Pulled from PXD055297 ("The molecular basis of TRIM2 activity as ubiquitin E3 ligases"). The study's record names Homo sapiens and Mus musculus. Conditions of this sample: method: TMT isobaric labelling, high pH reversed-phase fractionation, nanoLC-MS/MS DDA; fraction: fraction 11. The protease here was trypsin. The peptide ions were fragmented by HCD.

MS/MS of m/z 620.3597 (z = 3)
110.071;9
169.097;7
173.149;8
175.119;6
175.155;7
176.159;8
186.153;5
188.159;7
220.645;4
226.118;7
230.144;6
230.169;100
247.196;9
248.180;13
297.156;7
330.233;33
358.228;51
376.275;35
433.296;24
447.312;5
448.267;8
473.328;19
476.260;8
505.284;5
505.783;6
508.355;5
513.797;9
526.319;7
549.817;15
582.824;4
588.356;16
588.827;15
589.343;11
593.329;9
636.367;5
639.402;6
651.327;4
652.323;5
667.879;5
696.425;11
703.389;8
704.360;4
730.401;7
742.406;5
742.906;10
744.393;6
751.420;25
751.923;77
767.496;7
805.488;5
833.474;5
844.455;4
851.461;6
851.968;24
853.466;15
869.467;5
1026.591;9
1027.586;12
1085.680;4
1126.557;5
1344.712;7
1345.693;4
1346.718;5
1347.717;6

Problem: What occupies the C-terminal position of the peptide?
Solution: Lysine (K)

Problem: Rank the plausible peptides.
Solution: [+229.1629]-QPALGHPGQRPDK[+229.1629]
Reliability: very strong, 99%
Other candidates: nothing close

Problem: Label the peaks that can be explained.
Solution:
- 110.071: imm. H
- 230.169: cleaved tag
- 330.233: a1
- 358.228: b1
- 376.275: y1
- 476.260: internal PALGH
- 505.284: y7-NH3 2+
- 505.783: y7-NH3 2+ M+1
- 513.797: y7 2+
- 526.319: b3
- 588.356: y3
- 636.367: b10 2+
- 639.402: b4
- 696.425: b5
- 742.406: b12 2+
- 742.906: y12-NH3 2+
- 751.420: y12 2+
- 805.488: a6
- 833.474: b6
- 1026.591: y7

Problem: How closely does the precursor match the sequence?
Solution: The calculated value is m/z 620.3599, and the resulting error is -0.3 ppm.

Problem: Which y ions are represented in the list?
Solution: y1, y3, y7 and y12.

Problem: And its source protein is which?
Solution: Tight junction protein 1 (Tjp1, P39447, Mus musculus), residues 1021 to 1033.